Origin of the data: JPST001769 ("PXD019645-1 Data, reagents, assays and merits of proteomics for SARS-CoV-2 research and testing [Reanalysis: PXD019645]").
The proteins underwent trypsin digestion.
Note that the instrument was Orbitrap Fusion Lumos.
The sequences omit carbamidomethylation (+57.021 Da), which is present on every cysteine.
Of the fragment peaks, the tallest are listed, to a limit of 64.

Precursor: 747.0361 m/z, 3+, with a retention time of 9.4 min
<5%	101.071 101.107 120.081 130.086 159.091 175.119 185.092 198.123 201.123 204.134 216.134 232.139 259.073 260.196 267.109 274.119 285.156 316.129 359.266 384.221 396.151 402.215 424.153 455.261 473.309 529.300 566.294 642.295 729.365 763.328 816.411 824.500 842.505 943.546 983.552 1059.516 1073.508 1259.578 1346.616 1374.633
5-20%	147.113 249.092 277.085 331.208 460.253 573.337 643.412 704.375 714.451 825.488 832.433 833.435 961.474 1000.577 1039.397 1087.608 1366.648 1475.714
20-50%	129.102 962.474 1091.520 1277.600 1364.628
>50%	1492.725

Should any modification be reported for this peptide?
Yes. Present: oxidation on M1.

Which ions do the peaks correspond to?
147.113,y1 +K
260.196,y2 +I
359.266,y3 +V
473.309,y4 +N
643.412,y6 +GL
714.451,y7 +A
842.505,y8 +Q
943.546,y9 +T
1000.577,y10 +G
1087.608,y11 +S
277.085,b2 +M[+15.9949]E
424.153,b3 +F
1039.397,b8
763.328,b13^2
129.102,y1-H2O
130.086,y1-NH3
825.488,y8-NH3
983.552,y10-NH3
259.073,b2-H2O
249.092,a2
285.156,int. GLN
384.221,int. GLNV
101.071,Q immonium
101.107,K immonium
120.081,F immonium

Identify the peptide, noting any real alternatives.
M[+15.9949]EFENKEDLSGTQAGLNVIK [high]

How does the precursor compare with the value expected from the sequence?
Expected m/z 747.0352; deviation +1.2 ppm.